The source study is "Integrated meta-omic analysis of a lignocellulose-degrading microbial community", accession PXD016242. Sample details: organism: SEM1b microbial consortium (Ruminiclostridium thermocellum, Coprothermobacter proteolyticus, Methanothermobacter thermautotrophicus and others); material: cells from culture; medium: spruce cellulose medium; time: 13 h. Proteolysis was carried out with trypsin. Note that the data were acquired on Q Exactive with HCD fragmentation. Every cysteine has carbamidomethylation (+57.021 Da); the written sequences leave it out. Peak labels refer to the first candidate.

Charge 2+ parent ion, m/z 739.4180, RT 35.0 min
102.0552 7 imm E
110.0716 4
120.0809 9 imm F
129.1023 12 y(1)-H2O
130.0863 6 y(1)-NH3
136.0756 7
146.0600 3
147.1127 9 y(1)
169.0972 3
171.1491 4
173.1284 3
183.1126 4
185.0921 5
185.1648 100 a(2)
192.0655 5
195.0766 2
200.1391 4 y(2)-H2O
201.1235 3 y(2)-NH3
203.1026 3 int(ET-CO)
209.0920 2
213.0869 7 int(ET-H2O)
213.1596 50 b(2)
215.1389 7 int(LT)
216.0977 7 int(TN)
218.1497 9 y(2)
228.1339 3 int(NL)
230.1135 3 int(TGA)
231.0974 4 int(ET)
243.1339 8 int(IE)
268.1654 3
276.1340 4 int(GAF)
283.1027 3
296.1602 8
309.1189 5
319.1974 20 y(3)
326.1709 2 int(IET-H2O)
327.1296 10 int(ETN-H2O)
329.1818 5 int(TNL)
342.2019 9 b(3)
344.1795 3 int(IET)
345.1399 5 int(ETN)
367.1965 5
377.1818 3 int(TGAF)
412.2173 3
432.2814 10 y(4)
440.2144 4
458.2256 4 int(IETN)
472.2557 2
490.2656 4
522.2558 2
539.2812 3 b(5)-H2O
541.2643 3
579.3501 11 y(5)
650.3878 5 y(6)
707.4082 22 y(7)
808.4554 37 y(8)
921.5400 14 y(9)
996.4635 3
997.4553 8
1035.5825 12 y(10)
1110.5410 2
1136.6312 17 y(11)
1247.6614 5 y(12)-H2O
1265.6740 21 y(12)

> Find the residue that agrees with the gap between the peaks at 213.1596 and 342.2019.
It works out to 129.0423, which fits glutamate (E) (residue mass 129.0426).

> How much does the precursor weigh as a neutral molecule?
1476.821 Da, which is the difference m/z − 1.00728 multiplied by 2.

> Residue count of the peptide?
Residues: 14.

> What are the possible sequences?
VIETNLTGAFLTAK (99%)

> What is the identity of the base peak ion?
That peak, m/z 185.1648, is a(2): the first 2 residues (VI), charge 1+, minus CO.

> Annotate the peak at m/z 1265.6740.
The peak at m/z 1265.6740 is the ion y(12), which here means the last 12 residues (ETNLTGAFLTAK), charge 1+.

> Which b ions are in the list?
b2 and b3.